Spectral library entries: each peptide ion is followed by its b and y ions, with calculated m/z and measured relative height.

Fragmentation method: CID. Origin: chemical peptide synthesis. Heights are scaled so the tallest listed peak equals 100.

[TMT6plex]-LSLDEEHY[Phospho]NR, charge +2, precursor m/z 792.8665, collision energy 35
289.162	4.00 y2
343.254	12.00 b1
430.286	12.00 b2
464.171	2.00 y6^2+
521.685	1.00 y7^2+
527.274	3.00 b7^2+
532.192	12.00 y3
543.370	18.01 b3
578.227	4.00 y8^2+
621.743	4.00 y9^2+
648.789	6.00 b8^2+
658.397	100.00 b4
669.250	36.01 y4
705.811	15.00 b9^2+
787.440	3.00 b5
916.482	35.01 b6
927.336	29.00 y6
1042.363	17.00 y7
1053.541	17.00 b7
1155.447	7.00 y8
1242.479	17.00 y9
1296.571	4.00 b8
1410.614	10.00 b9

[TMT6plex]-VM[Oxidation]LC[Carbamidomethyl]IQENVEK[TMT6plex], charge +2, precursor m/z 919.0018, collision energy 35
329.239	39.99 b1
376.276	100.00 y1
505.318	79.98 y2
718.430	60.01 y4
749.389	39.99 b4
847.472	39.99 y5
862.473	20.00 b5
975.531	60.01 y6
1088.615	39.99 y7
1119.574	39.99 b7
1248.646	60.01 y8
1332.685	20.00 b9
1361.730	20.00 y9
1461.728	20.00 b10
1508.765	20.00 y10

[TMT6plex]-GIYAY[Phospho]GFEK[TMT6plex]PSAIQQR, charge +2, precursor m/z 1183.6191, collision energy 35
400.276	14.00 b2
431.236	7.00 y3
544.320	7.00 y4
563.339	23.00 b3
615.357	9.00 y5
634.376	20.00 b4
643.375	2.00 y9^2+
702.389	4.00 y6
716.909	1.00 y10^2+
745.420	1.00 y11^2+
784.402	2.00 b9^2+
799.442	100.00 y7
877.406	14.00 b5
902.453	6.00 y13^2+
911.963	2.00 b12^2+
934.427	9.00 b6
968.505	2.00 b13^2+
983.985	9.00 y14^2+
1032.534	7.00 b14^2+
1040.527	7.00 y15^2+
1081.496	15.00 b7
1096.563	24.00 b15^2+
1156.700	64.01 y8
1210.538	36.01 b8
1285.743	9.00 y9
1432.811	6.00 y10
1489.832	23.00 y11
1567.796	52.98 b9
1664.849	2.00 b10
1732.862	6.00 y12
1803.899	6.00 y13
1822.918	3.00 b12
1936.002	6.00 b13
1966.963	7.00 y14

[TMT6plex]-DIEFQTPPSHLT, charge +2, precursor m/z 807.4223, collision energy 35
345.197	3.00 b1
370.208	3.00 y3
458.281	2.00 b2
554.293	3.00 y5
587.324	9.00 b3
651.346	58.98 y6
691.351	79.00 b10^2+
734.392	23.00 b4
747.893	100.00 b11^2+
752.394	7.00 y7
862.451	22.00 b5
963.498	72.02 b6
1027.521	3.00 y9
1060.551	2.00 b7
1156.563	2.00 y10
1157.604	1.00 b8
1244.636	11.00 b9
1269.647	2.00 y11

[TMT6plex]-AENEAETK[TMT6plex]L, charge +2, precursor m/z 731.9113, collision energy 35
301.207	12.90 b1
430.250	32.25 b2
489.360	15.05 y2
544.293	18.27 b3
590.407	51.61 y3
666.364	100.00 b8^2+
673.335	48.39 b4
719.450	18.27 y4
744.373	17.20 b5
790.487	52.69 y5
873.415	51.61 b6
919.530	13.98 y6
974.463	11.83 b7
1033.573	40.87 y7
1162.615	23.66 y8

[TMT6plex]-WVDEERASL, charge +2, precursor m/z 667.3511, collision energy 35
219.134	2.00 y2
416.250	17.00 b1
446.272	14.00 y4
515.318	12.00 b2
522.769	30.00 b6^2+
558.288	10.00 b7^2+
575.315	52.98 y5
601.804	23.00 b8^2+
630.345	100.00 b3
704.357	71.00 y6
759.387	47.00 b4
819.384	11.00 y7
888.430	18.01 b5
918.453	21.00 y8

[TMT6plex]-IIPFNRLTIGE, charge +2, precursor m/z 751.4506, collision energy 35
343.254	52.10 b1
344.703	5.63 y6^2+
456.338	47.88 b2
485.805	9.86 b6^2+
523.785	2.82 y9^2+
532.298	1.41 y5
542.347	4.23 b7^2+
553.391	2.82 b3
580.327	1.41 y10^2+
592.871	18.31 b8^2+
649.413	15.49 b9^2+
677.924	85.94 b10^2+
688.399	4.23 y6
700.460	23.94 b4
802.442	14.09 y7
814.502	4.23 b5
949.510	2.82 y8
970.604	1.41 b6
1046.563	100.00 y9
1083.688	2.82 b7
1159.647	49.29 y10
1184.735	2.82 b8